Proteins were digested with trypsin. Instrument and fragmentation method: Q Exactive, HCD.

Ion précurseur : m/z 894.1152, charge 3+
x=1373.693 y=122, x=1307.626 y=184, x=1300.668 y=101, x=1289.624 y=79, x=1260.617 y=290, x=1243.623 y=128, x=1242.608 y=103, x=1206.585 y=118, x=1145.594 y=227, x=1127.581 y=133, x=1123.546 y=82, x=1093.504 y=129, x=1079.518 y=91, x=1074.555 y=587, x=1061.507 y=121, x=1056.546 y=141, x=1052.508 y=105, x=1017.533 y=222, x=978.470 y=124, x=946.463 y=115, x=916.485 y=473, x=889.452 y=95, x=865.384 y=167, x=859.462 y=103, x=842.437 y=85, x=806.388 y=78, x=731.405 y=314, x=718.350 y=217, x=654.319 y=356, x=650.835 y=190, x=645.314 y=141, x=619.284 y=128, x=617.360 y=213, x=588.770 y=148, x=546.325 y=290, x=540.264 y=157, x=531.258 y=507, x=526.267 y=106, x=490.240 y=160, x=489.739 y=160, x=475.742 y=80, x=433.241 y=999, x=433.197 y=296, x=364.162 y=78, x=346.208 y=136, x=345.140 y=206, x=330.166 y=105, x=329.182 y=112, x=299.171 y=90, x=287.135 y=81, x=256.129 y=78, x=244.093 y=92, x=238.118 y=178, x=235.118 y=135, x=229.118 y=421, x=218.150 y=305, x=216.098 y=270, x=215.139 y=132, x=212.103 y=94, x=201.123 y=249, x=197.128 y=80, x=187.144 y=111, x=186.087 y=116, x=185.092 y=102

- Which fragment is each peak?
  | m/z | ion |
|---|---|
| 218.15 | y2 +AK |
| 346.21 | y3 +Q |
| 433.24 | y4 +S |
| 546.33 | y5 +I |
| 617.36 | y6 +A |
| 731.41 | y7 +N |
| 859.46 | y8 +Q |
| 916.49 | y9 +G |
| 1017.53 | y10 +T |
| 1074.56 | y11 +G |
| 1145.59 | y12 +A |
| 1260.62 | y13 +D |
| 1373.69 | y14 +L |
| 229.12 | b2 +ID |
| 718.35 | b7 |
| 946.46 | b9 +EV |
| 1093.50 | b10 +M[Oxidation] |
| 1206.59 | b11 +L |
| 1307.63 | b12 +T |
| 654.32 | b12²⁺ |
| 329.18 | y3-NH3 |
| 842.44 | y8-NH3 |
| 1056.55 | y11-H2O |
| 1127.58 | y12-H2O |
| 1242.61 | y13-H2O |
| 1289.62 | b12-H2O |
| 645.31 | b12-H2O²⁺ |
| 201.12 | a2 |
| 185.09 | int PS |
| 186.09 | int GQ |
| 187.14 | int LT-CO |
| 197.13 | int LT-H2O |
| 215.14 | int LT |
| 216.10 | int SQ |
| 235.12 | int PH |
| 238.12 | int PSA-H2O |
| 244.09 | int DAG |
| 256.13 | int PSA |
| 287.14 | int TGQ |
| 299.17 | int NAI |
| 330.17 | int TLD |
| 345.14 | int DAGT |
| 364.16 | int PHE |
| 490.24 | int PSAPH |
| 619.28 | int PSAPHE |

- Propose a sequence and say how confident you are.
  {"IDPSAPHEVM[Oxidation]LTLDAGTGQNAISQAK": 0.99}

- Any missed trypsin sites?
  No site was missed.